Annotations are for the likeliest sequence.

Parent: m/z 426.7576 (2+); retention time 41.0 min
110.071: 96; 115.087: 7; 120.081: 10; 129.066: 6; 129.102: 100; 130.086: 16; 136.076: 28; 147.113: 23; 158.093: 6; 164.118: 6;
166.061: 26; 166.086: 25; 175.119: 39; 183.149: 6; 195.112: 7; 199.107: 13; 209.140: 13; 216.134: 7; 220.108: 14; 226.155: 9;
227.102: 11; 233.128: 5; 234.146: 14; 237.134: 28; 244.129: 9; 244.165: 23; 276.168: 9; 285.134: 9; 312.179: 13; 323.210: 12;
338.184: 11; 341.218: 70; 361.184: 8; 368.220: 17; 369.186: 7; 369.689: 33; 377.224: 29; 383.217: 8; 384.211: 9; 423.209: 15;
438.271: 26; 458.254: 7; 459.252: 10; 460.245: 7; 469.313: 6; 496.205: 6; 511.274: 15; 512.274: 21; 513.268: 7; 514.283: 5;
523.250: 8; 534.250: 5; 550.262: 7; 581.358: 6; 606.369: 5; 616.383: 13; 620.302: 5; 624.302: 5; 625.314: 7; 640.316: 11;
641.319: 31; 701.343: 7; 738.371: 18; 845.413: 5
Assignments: 110.071 H immonium, 120.081 F immonium, 129.102 y1-H2O, 130.086 y1-NH3, 147.113 y1, 209.140 a2, 226.155 y2-H2O, 237.134 b2, 244.165 y2, 323.210 y3-H2O, 341.218 y3, 377.224 y6++, 469.313 y4, 616.383 y5
ID: VHFKPPK (high, 99%)
PTMs: none; Error: -1.3 ppm; Intensity explained: 43%; Cleavages seen: 6 of 6; Protein: Protein MIX23 (Mix23, Q8R3Q6); Species: Mus musculus; Neutral mass: 851.501 Da

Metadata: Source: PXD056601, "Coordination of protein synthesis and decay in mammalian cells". The sample under study is from Mus musculus. The digest was prepared with trypsin. The fragmentation method was HCD, and the measurements were made on Orbitrap Exploris 480.